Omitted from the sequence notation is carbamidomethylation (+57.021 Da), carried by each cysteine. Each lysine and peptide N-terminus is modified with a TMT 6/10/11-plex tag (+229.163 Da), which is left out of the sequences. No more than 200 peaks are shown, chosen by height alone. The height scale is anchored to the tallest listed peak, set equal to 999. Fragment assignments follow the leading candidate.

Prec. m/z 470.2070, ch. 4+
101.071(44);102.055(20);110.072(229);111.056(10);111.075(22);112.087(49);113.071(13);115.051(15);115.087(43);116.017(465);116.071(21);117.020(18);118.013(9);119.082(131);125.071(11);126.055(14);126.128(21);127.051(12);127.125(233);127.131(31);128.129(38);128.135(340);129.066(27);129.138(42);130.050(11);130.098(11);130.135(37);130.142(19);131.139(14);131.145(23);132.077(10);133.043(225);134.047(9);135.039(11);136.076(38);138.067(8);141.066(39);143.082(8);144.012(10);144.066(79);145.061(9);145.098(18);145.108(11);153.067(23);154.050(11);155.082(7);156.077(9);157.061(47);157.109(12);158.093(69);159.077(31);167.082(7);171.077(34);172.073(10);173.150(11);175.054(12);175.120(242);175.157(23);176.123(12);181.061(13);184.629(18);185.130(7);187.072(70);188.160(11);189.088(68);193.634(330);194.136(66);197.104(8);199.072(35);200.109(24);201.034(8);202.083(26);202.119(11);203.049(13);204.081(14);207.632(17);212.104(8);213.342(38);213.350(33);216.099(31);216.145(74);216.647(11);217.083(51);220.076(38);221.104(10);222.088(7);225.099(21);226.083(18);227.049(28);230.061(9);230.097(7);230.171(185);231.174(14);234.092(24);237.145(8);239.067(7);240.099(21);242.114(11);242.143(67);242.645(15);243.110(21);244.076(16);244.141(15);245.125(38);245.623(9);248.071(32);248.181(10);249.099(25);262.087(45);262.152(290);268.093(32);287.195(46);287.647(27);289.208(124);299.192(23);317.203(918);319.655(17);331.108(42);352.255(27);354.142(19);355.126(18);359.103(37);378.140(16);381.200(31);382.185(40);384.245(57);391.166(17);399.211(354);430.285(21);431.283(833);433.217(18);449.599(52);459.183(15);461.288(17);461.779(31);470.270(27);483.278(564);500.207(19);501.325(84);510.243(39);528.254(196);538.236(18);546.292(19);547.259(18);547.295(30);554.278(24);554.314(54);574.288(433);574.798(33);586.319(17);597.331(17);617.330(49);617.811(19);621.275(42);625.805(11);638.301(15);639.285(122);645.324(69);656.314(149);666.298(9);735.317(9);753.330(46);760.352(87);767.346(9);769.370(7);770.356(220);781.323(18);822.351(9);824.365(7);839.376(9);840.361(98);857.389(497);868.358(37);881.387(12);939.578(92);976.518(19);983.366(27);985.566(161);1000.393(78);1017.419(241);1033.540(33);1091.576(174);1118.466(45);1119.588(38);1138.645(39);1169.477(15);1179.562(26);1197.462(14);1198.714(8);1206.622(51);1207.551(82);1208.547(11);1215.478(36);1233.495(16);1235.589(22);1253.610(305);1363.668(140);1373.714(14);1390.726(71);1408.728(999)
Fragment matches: 175.12 (y1 +R), 262.15 (y2 +S), 399.21 (y3 +H), 200.11 (y3^2), 528.25 (y4 +E), 656.31 (y5 +Q), 770.36 (y6 +N), 857.39 (y7 +S), 1017.42 (y8 +C), 1118.47 (y9 +T), 1233.50 (y10 +D), 317.20 (b1 +S), 574.29 (b3 +PC), 645.32 (b4 +A), 760.35 (b5 +D), 157.11 (y1-H2O), 158.09 (y1-NH3), 244.14 (y2-H2O), 245.13 (y2-NH3), 381.20 (y3-H2O), 382.19 (y3-NH3), 510.24 (y4-H2O), 638.30 (y5-H2O), 639.29 (y5-NH3), 319.66 (y5-H2O^2), 753.33 (y6-NH3), 839.38 (y7-H2O), 840.36 (y7-NH3), 1000.39 (y8-NH3), 500.21 (y8-H2O^2), 1215.48 (y10-H2O), 289.21 (a1), 546.29 (a3), 617.33 (a4), 159.08 (AD-CO internal), 187.07 (AD internal), 189.09 (DT-CO internal), 197.10 (HS-CO internal), 199.07 (DT-H2O internal), 202.08 (SN internal), 217.08 (DT internal), 220.08 (CS-CO internal), 225.10 (HS internal), 230.06 (CS-H2O internal), 234.09 (TC-CO internal), 243.11 (NQ internal), 244.08 (TC-H2O internal), 248.07 (CS internal), 262.09 (TC internal), 354.14 (EHS internal), 459.18 (SNQE internal), 101.07 (Q immonium), 102.06 (E immonium), 110.07 (H immonium), 112.09 (R-NH3 immonium), 133.04 (C(cam) immonium), 230.17 (tag ion), 126.13 (reporter ion), 127.13 (reporter ion), 127.13 (reporter ion), 128.13 (reporter ion), 128.14 (reporter ion), 129.14 (reporter ion), 130.14 (reporter ion), 130.14 (reporter ion), 131.14 (reporter ion), 131.15 (reporter ion), 111.08 (H immonium M+1), 134.05 (C(cam) immonium M+1), 176.12 (y1 M+1), 231.17 (tag ion M+1)
Match: SPCADTCSNQEHSR
Match probability: 99%
Modified residues: only the fixed ones
Chemical formula: C69[13C]4H117N24[15N]O29S2
Error: -0.3 ppm
Matched intensity: 50%
Bonds covered: 12 of 13
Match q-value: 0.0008
Observed mass: 1876.799 Da
Order not shown by the fragments: P2-C3

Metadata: Origin (species): Homo sapiens. Sample conditions: material: esophageal biopsy; multiplexed: Barrett's esophagus, paired adjacent normal and non-Barrett's control biopsies. Proteolysis: trypsin. Spectrometer: Q Exactive HF-X. Charge deconvolution was applied to those fragments whose charge was readable.